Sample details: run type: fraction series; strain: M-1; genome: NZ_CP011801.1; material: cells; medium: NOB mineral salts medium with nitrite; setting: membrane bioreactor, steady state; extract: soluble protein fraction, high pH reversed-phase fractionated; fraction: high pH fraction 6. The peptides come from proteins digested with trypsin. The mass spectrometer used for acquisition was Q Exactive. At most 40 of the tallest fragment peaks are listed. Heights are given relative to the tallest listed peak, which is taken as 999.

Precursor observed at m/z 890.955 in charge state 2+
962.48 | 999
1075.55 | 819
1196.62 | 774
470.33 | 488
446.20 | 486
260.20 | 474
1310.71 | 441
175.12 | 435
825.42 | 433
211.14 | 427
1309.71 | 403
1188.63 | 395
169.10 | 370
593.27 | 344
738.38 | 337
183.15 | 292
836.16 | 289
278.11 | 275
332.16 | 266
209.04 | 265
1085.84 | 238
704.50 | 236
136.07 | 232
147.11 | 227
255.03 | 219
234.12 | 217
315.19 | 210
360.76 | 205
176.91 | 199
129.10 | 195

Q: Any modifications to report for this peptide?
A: Negative.

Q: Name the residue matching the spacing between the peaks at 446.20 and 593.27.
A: The observed gap, 147.07, agrees with the residue mass of phenylalanine (F), 147.07.

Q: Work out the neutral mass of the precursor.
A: 1779.895 Da, from (m/z − 1.00728) × 2.

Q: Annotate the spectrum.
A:
ion	m/z
immonium Y	136.07
b2	169.10
y1	175.12
int. PL-28	183.15
int. PL	211.14
int. YN	278.11
b3	332.16
b4	446.20
b5	593.27
y6	738.38
y7	825.42
y8	962.48
y9	1075.55
y10	1188.63

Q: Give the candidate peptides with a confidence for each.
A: PAYNFILHSSPLHER (near certain)

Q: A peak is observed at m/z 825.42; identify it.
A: m/z 825.42 = y7; the last 7 residues (SSPLHER), charge 1+.